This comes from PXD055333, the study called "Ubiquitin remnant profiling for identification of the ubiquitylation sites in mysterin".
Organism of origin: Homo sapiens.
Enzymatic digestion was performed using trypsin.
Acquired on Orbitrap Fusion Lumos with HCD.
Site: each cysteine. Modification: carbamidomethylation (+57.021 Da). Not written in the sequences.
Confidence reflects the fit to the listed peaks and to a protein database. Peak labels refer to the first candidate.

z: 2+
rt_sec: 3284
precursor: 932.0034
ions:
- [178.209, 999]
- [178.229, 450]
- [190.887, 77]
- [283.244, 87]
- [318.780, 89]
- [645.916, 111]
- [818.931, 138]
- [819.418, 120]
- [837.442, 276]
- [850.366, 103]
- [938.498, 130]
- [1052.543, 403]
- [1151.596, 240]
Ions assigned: 837.44 (y7), 938.50 (y8 +T), 1052.54 (y9 +N), 1151.60 (y10 +V), 818.93 (y13^2 +NEK(+114.04))
Best match: ILNEK(+114.04)VNTPTTTVYR, 90%
Modifications: a diglycine remnant of ubiquitin on K5; Calculated monoisotopic mass: 1861.9898 Da; Intensity explained: 37%; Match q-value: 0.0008; Species: Homo sapiens; Neutral mass: 1861.992 Da; Residues the ladder does not order: N3-K5, P9-R15